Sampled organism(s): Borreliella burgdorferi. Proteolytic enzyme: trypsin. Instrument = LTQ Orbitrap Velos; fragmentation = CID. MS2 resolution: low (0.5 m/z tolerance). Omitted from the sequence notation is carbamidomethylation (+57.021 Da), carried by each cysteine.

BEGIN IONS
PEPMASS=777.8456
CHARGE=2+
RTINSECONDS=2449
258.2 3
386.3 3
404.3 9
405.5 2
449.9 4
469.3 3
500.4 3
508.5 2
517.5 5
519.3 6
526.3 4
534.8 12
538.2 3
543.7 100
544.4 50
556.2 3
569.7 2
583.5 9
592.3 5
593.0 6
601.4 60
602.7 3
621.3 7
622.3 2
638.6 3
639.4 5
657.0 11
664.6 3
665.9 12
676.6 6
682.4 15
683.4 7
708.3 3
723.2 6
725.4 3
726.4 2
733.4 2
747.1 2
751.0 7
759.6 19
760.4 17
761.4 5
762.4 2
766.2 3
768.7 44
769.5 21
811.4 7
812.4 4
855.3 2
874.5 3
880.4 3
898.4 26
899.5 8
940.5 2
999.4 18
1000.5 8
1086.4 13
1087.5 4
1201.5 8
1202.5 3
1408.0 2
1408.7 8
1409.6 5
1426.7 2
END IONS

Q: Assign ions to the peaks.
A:
258.2	y2-H2O
386.3	y3-H2O
404.3	y3
405.5	y3 isotope
449.9	y7++
469.3	b4
500.4	y8++
519.3	y4
534.8	y9-H2O++
538.2	b5-H2O
543.7	y9++
556.2	b5
601.4	y10++
665.9	y11++
682.4	y5
683.4	y5 isotope
768.7	p-H2O++
811.4	y6
812.4	y6 isotope
855.3	b8-H2O
880.4	y7-H2O
898.4	y7
899.5	y7 isotope
999.4	y8
1000.5	y8 isotope
1086.4	y9
1087.5	y9 isotope
1201.5	y10
1202.5	y10 isotope
1408.7	b12
1409.6	b12 isotope
1426.7	y12-NH3

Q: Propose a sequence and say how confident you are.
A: [Gln->pyro-Glu]-QIEDSTSEYDKEK, high, 99%

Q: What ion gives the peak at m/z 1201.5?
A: The annotation at m/z 1201.5 is y10, which stands for the last 10 residues (DSTSEYDKEK), charge 1+.

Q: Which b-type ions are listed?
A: b4, b5 and b12.